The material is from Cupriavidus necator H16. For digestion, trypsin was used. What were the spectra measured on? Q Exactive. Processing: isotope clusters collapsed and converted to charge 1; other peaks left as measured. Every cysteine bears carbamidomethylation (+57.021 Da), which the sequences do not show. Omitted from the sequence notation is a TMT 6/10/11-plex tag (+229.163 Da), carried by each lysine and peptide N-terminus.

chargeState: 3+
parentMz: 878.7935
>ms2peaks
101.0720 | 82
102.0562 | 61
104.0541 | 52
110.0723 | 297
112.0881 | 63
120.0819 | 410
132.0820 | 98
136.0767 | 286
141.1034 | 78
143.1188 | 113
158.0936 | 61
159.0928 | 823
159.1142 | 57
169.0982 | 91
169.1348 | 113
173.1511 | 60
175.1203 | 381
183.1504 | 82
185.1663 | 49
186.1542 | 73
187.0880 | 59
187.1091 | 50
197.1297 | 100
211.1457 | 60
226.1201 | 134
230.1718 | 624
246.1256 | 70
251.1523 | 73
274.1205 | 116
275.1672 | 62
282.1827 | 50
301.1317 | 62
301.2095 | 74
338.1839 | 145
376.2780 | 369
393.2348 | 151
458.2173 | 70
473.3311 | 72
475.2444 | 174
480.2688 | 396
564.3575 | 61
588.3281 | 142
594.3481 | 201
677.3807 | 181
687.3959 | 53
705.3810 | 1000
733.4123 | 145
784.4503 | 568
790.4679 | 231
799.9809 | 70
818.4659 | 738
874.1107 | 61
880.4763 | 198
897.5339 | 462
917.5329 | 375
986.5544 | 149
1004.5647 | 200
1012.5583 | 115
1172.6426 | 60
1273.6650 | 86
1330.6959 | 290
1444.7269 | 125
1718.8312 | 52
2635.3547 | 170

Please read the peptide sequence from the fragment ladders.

The precursor ion (m/z 878.7935, charge 3+) has a neutral mass of 2633.359 Da.

Start at 19.018 (water plus a proton) and follow the y series from the C-terminus:
y1 175.1203: +156.1025 = R
y2 338.1839: +163.0636 = Y
y3 475.2444: +137.0605 = H
y4 588.3281: +113.0837 = L/I
y5 687.3959: +99.0678 = V
y6 784.4503: +97.0544 = P
y7 897.5339: +113.0836 = L/I
y8 1012.5583: +115.0244 = D
y? 1273.6650: +261.1067 = possibly F + N
y? 1330.6959: +57.0309 = G
y? 1444.7269: +114.0310 = N
Remainder from the last y ion to MH+: 1189.64 = an unread stretch

b series read N-terminus first; origin at a proton (1.007):
b1 393.2348: +392.2275 = Y with the terminal +229.16
b2 480.2688: +87.0340 = S
b4 705.3810: +225.1122 = possibly P + Q
b5 818.4659: +113.0849 = L/I
b6 917.5329: +99.0670 = V
b7 1004.5647: +87.0318 = S

From b 1004.5647, y 1444.7269 and the neutral mass: 186.08 = W

Result: YS<225.1122>LVSWNG<261.1067>DLPVLHYR, incomplete where a mass is shown. Each L may be isoleucine.

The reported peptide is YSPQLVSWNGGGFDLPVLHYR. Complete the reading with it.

225.1122 = PQ (calculated 225.111)
261.1067 = GGF (calculated 261.111)
Whole peptide: calculated 2633.359 Da, measured 2633.359.

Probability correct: 99%
Ion assignments:
m/z 101.0720: immonium Q
m/z 110.0723: immonium H
m/z 112.0881: immonium R-NH3
m/z 120.0819: immonium F
m/z 136.0767: immonium Y
m/z 158.0936: y1-NH3
m/z 159.0928: immonium W
m/z 159.1142: int VS-CO
m/z 169.0982: int VS-H2O
m/z 169.1348: int PV-CO
m/z 175.1203: y1
m/z 183.1504: int LP-CO
m/z 187.1091: int VS
m/z 197.1297: int PV
m/z 211.1457: int LP
m/z 226.1201: int PQ
m/z 230.1718: whole tag
m/z 246.1256: int SW-CO
m/z 251.1523: int LH
m/z 274.1205: int SW
m/z 301.1317: int WN
m/z 338.1839: y2
m/z 393.2348: b1
m/z 458.2173: y3-NH3
m/z 475.2444: y3
m/z 480.2688: b2
m/z 588.3281: y4
m/z 677.3807: a4
m/z 687.3959: y5
m/z 705.3810: b4
m/z 784.4503: y6
m/z 790.4679: a5
m/z 818.4659: b5
m/z 897.5339: y7
m/z 917.5329: b6
m/z 986.5544: b7-H2O
m/z 1004.5647: b7
m/z 1012.5583: y8
m/z 1172.6426: b8-H2O
m/z 1273.6650: y11
m/z 1330.6959: y12
m/z 1444.7269: y13